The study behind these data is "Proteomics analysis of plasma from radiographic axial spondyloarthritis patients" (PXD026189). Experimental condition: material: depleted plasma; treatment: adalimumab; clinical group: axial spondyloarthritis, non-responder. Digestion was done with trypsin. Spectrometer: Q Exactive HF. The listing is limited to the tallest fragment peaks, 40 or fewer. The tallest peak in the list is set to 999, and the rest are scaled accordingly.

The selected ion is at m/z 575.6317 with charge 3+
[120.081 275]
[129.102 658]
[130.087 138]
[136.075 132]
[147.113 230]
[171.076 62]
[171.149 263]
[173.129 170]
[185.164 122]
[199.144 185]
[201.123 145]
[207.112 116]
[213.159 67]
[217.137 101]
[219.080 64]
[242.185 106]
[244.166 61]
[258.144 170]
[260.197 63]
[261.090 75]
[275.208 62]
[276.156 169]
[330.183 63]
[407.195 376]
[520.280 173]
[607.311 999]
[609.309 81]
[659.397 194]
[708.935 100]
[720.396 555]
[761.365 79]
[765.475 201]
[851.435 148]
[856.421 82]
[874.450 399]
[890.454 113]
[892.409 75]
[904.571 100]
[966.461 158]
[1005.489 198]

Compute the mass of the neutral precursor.
The neutral mass is 1723.873 Da, from (m/z − 1.00728) × 3.

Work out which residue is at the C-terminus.
Lysine, symbol K.

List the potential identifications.
IKVTTSQ[+0.9840]DMLSIMEK
Match probability: 90%

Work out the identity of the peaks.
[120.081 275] unknown
[129.102 658] y1-H2O
[130.087 138] y1-NH3
[136.075 132] unknown
[147.113 230] y1
[171.076 62] unknown
[171.149 263] unknown
[173.129 170] internal-VT-CO
[185.164 122] unknown
[199.144 185] unknown
[201.123 145] internal-VT
[207.112 116] unknown
[213.159 67] unknown
[217.137 101] unknown
[219.080 64] unknown
[242.185 106] b2
[244.166 61] unknown
[258.144 170] y2-H2O
[260.197 63] unknown
[261.090 75] internal-ME
[275.208 62] unknown
[276.156 169] y2
[330.183 63] unknown
[407.195 376] y3
[520.280 173] y4
[607.311 999] y5
[609.309 81] unknown
[659.397 194] unknown
[708.935 100] unknown
[720.396 555] y6
[761.365 79] unknown
[765.475 201] unknown
[851.435 148] y7
[856.421 82] unknown
[874.450 399] b8
[890.454 113] unknown
[892.409 75] unknown
[904.571 100] unknown
[966.461 158] y8
[1005.489 198] b9

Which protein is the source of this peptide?
Plasma protease C1 inhibitor (SERPING1, P05155), residues 401 to 415.